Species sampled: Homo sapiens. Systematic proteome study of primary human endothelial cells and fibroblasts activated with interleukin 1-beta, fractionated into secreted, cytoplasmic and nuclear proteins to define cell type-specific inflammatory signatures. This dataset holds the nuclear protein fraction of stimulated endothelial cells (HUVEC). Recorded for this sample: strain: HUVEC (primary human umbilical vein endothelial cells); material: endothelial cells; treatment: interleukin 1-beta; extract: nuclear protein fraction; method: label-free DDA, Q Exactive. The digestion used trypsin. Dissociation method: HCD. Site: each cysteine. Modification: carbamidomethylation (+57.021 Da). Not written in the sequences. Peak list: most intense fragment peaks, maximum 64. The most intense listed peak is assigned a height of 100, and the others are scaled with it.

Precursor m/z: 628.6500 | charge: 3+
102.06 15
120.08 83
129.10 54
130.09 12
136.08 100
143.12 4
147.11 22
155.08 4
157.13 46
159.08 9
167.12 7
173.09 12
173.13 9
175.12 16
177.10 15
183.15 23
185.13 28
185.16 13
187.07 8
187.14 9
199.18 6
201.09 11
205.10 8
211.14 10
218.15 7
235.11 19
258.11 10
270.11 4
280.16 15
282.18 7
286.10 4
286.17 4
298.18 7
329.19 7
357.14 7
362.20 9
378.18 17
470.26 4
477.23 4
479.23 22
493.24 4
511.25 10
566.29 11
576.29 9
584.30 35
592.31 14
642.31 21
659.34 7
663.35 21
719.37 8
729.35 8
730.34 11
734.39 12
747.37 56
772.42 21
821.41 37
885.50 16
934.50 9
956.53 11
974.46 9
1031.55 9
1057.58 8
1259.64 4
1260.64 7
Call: (+42.01)-M(+15.99)VSISNYPLSAALTCAK - good
Modifications: acetylation on the N-terminus and oxidation on M1; Chemical formula: C81H134N20O27S2; Monoisotopic mass: 1882.9169 Da; Mass error: +6.0 ppm; Intensity explained: 35%; Backbone bonds with an ion: 10 of 16; From protein: Ribosomal RNA small subunit methyltransferase NEP1 (EMG1, Q92979); Residues: 216-232; Measured neutral mass: 1882.928 Da; Order not fixed by the main ion series: M1-Y7
Annotated peaks: 136.08: Imm-Y, 129.10: y1-H2O+, 821.41: y8+, 147.11: y1+, 479.23: y4+, 663.35: y6+, 378.18: y3+, 280.16: int. PLS-H2O, 592.31: y5+, 734.39: y7+, 130.09: y1-NH3+, 1031.55: y10+, 934.50: y9+, 218.15: y2+, 298.18: int. PLS, 286.17: int. ALT